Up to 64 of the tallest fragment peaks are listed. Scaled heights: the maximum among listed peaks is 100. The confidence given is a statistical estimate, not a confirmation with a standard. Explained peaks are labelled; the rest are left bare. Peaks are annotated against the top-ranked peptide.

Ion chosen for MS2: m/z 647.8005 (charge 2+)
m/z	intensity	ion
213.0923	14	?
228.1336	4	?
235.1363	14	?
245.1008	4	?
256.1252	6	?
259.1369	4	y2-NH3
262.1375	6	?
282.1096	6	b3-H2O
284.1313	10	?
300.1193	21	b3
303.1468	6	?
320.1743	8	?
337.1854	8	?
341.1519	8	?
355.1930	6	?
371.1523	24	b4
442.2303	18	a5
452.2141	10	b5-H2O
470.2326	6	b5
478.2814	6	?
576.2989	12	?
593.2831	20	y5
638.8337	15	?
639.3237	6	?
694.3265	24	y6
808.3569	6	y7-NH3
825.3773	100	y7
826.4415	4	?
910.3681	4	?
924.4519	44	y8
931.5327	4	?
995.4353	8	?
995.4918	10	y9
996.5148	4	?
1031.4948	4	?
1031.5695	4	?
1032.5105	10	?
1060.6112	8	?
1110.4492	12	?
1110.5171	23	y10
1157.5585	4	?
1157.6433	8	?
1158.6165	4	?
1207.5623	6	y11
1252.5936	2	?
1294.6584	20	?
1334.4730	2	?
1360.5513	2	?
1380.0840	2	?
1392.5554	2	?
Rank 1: SPDAVMTDTTTR
Reliability: near certain, 99%
PTMs: none; Precursor error: -0.5 ppm; Intensity explained: 57%; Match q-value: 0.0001; Protein's organism: Oncorhynchus mykiss; Measured neutral mass: 1293.586 Da

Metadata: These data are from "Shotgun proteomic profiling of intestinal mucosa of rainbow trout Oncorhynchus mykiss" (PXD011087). The sample derives from Oncorhynchus mykiss. The sample: material: posterior intestinal mucosa; treatment: Yersinia ruckeri biotype 1 (CSF007-82) bath exposure; time: 3 days post exposure; extract: FASP tryptic digest. The digestion used trypsin. The instrument used was TripleTOF 5600.